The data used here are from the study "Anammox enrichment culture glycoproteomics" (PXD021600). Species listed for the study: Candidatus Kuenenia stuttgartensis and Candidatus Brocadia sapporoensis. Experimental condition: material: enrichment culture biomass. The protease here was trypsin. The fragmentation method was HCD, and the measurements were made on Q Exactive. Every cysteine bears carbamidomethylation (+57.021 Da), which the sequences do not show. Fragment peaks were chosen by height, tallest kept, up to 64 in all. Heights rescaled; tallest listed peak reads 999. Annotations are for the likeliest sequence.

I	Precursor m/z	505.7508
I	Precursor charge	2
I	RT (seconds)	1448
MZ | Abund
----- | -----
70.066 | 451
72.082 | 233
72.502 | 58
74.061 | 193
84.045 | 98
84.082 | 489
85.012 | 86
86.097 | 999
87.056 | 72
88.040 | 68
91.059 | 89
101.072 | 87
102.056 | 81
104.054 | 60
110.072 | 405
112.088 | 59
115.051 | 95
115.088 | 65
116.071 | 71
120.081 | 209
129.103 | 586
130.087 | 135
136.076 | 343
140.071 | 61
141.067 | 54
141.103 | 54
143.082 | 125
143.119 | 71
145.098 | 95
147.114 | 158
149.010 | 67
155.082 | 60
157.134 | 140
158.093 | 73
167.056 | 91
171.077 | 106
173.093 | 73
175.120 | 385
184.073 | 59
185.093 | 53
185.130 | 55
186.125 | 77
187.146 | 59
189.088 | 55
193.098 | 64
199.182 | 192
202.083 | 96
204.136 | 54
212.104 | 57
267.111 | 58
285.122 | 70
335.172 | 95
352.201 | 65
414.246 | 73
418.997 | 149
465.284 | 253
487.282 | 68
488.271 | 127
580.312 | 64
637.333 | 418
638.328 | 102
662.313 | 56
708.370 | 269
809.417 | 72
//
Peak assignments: none
Match: none found
Observed mass: 1009.487 Da